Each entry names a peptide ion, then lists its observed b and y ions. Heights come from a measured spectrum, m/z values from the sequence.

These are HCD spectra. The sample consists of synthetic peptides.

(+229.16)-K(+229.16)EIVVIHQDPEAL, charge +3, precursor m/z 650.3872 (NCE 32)
(132.102, 55) "y(1)"
(203.139, 55) "y(2)"
(294.218, 18) "b(1)^2"
(332.182, 18) "y(3)"
(358.739, 145) "b(2)^2"
(415.281, 109) "b(3)^2"
(429.234, 400) "y(4)"
(464.815, 218) "b(4)^2"
(514.349, 745) "b(5)^2"
(544.261, 36) "y(5)"
(570.891, 999) "b(6)^2"
(587.428, 18) "b(1)"
(639.421, 418) "b(7)^2"
(703.450, 218) "b(8)^2"
(716.471, 36) "b(2)"
(760.964, 890) "b(9)^2"
(809.379, 18) "y(7)"
(829.555, 36) "b(3)"
(874.011, 36) "b(11)^2"
(928.623, 91) "b(4)"
(1027.692, 145) "b(5)"
(1140.776, 200) "b(6)"

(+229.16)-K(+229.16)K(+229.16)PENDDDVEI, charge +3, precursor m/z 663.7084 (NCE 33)
(132.102, 151) "y(1)"
(261.145, 57) "y(2)"
(294.218, 19) "b(1)^2"
(472.847, 113) "b(2)^2"
(585.894, 38) "b(4)^2"
(700.429, 94) "b(6)^2"
(757.943, 75) "b(7)^2"
(815.456, 999) "b(8)^2"
(864.990, 358) "b(9)^2"
(929.512, 264) "b(10)^2"

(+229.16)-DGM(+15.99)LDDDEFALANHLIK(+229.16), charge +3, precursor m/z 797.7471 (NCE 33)
(345.197, 120) "b(1)"
(370.255, 230) "y(4)^2"
(376.276, 679) "y(1)"
(427.276, 70) "y(5)^2"
(462.795, 60) "y(6)^2"
(489.360, 999) "y(2)"
(519.337, 130) "y(7)^2"
(549.254, 40) "b(3)"
(602.444, 659) "y(3)"
(628.390, 40) "y(9)^2"
(662.338, 70) "b(4)"
(739.503, 310) "y(4)"
(777.365, 70) "b(5)"
(853.546, 310) "y(5)"
(895.399, 120) "b(14)^2"
(924.583, 260) "y(6)"
(1007.419, 140) "b(7)"
(1037.667, 50) "y(7)"
(1136.462, 450) "b(8)"
(1354.567, 160) "b(10)"
(1467.651, 60) "b(11)"

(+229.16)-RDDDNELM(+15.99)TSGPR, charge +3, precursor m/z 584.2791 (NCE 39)
(175.119, 64) "y(1)"
(193.639, 21) "b(1)^2"
(251.153, 128) "b(2)^2"
(272.172, 42) "y(2)"
(308.666, 617) "b(3)^2"
(329.193, 85) "y(3)"
(366.180, 999) "b(4)^2"
(416.225, 234) "y(4)"
(423.201, 170) "b(5)^2"
(487.722, 617) "b(6)^2"
(517.273, 276) "y(5)"
(544.265, 255) "b(7)^2"
(617.782, 64) "b(8)^2"
(664.308, 85) "y(6)"
(731.352, 42) "b(4)"
(740.333, 21) "b(11)^2"
(777.392, 21) "y(7)"
(845.395, 21) "b(5)"
(974.438, 42) "b(6)"
(1020.478, 21) "y(9)"

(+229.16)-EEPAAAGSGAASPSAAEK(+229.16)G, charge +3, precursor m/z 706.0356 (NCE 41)
(359.213, 130) "b(1)"
(433.297, 380) "y(2)"
(444.753, 70) "y(7)^2"
(488.255, 400) "b(2)"
(562.340, 260) "y(3)"
(585.308, 80) "b(3)"
(633.377, 400) "y(4)"
(656.345, 649) "b(4)"
(704.414, 280) "y(5)"
(727.382, 999) "b(5)"
(791.446, 260) "y(6)"
(798.419, 340) "b(6)"
(855.441, 130) "b(7)"
(888.499, 559) "y(7)"
(975.531, 150) "y(8)"
(999.494, 130) "b(9)"
(1046.568, 60) "y(9)"
(1070.532, 100) "b(10)"
(1141.569, 40) "b(11)"
(1228.601, 20) "b(12)"

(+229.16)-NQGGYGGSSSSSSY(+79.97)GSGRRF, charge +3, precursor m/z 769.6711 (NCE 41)
(311.675, 60) "y(5)^2"
(322.187, 120) "y(2)"
(340.185, 130) "y(6)^2"
(344.213, 300) "b(1)"
(472.272, 220) "b(2)"
(529.293, 200) "b(3)"
(548.732, 60) "y(9)^2"
(586.315, 999) "b(4)"
(592.248, 80) "y(10)^2"
(749.378, 460) "b(5)"
(806.399, 310) "b(6)"
(863.421, 370) "b(7)"
(950.453, 150) "b(8)"
(1037.485, 110) "b(9)"
(1096.457, 90) "y(9)"

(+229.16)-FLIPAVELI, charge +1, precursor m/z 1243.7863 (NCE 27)
(377.239, 50) "b(1)"
(490.323, 290) "b(2)"
(603.407, 999) "b(3)"
(641.387, 150) "y(6)"
(700.460, 10) "b(4)"
(754.471, 30) "y(7)"
(771.497, 110) "b(5)"
(870.565, 180) "b(6)"
(999.608, 180) "b(7)"
(1112.692, 140) "b(8)"